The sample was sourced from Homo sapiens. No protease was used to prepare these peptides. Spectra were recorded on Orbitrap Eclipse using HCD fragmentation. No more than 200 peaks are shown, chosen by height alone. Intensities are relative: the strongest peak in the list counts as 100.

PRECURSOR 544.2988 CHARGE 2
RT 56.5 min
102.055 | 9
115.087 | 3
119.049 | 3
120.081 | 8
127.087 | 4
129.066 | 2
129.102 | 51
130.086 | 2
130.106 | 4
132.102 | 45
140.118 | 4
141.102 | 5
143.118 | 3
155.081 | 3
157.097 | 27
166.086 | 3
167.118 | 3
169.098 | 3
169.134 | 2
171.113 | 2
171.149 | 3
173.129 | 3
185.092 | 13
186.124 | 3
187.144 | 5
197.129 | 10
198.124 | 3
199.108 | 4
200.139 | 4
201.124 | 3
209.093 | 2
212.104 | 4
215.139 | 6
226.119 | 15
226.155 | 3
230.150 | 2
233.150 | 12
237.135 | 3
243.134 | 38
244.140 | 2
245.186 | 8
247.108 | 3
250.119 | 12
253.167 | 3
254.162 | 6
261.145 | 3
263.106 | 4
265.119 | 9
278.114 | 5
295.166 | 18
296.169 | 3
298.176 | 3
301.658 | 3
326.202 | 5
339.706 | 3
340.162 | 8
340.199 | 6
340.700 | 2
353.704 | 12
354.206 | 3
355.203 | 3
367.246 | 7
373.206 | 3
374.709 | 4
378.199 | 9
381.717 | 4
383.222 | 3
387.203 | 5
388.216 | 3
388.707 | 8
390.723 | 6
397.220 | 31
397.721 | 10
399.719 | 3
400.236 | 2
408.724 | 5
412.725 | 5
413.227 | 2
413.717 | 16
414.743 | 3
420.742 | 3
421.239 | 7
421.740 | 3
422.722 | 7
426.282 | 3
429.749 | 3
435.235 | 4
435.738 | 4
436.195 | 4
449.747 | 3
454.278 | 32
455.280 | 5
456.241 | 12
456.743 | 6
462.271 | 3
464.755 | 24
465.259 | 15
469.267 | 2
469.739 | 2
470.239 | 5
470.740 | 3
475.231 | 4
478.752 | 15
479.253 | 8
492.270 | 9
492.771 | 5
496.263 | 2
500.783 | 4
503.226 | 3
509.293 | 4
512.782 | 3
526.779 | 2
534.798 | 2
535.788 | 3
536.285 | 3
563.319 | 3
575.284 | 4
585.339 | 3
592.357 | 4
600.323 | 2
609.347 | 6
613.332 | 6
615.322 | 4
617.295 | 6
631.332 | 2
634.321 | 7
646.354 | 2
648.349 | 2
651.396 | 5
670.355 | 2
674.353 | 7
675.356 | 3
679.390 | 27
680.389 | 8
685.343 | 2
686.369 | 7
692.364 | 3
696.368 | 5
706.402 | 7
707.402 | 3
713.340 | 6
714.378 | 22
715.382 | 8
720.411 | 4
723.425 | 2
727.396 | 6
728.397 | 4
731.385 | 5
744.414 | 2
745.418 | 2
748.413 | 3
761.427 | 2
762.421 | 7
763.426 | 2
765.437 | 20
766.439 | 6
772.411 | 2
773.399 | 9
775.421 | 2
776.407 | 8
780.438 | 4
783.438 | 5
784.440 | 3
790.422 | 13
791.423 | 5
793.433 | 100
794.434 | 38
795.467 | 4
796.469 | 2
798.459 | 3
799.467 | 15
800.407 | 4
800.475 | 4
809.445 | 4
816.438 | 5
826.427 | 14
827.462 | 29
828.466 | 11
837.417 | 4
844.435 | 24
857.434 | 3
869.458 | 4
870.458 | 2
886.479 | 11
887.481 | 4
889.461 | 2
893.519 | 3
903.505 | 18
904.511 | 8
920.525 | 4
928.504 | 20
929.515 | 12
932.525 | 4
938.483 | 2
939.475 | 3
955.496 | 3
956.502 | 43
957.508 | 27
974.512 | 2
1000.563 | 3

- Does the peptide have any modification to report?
  Nope.

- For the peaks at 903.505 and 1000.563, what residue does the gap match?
  Here the gap is 97.058, a match for proline (P) with its residue mass of 97.053.

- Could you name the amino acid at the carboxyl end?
  Leucine or isoleucine [L/I].

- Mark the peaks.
  y1 = 132.102, a2 = 157.097, b2 = 185.092, int. PQ-CO = 198.124, int. PQ = 226.119, int. NY-CO = 250.119, int. RP = 254.162, int. NY = 278.114, y2 = 295.166, y2 iso1 = 296.169, b3 = 298.176, int. PQN = 340.162, b6++ = 340.199, b6++ iso1 = 340.700, int. PLR = 367.246, y6-NH3++ = 387.203, b7-H2O++ = 388.216, b7-NH3++ = 388.707, b7++ = 397.220, b7++ iso1 = 397.721, a4 = 426.282, b4 = 454.278, b4 iso1 = 455.280, b8-NH3++ = 470.239, b8-NH3++ iso1 = 470.740, b8++ = 478.752, b8++ iso1 = 479.253, y8-NH3++ = 492.270, y8-NH3++ iso1 = 492.771, int. RPQN = 496.263, y8++ = 500.783, int. PQNY = 503.226, p-NH3++ = 535.788, p-NH3++ iso1 = 536.285, int. PLRPQ = 592.357, y5-NH3 = 617.295, y5 = 634.321, a6 = 651.396, b6 = 679.390, b6 iso1 = 680.389, int. PLRPQN = 706.402, int. PLRPQN iso1 = 707.402, a7 = 765.437, a7 iso1 = 766.439, y6-NH3 = 773.399, b7-H2O = 775.421, b7-NH3 = 776.407, y6 = 790.422, y6 iso1 = 791.423, b7 = 793.433, b7 iso1 = 794.434, y7-NH3 = 886.479, y7-NH3 iso1 = 887.481, y7 = 903.505, y7 iso1 = 904.511, a8 = 928.504, a8 iso1 = 929.515, b8-H2O = 938.483, b8-NH3 = 939.475, b8 = 956.502, b8 iso1 = 957.508, y8 = 1000.563

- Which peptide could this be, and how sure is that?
  SPLRPQNYL (99%)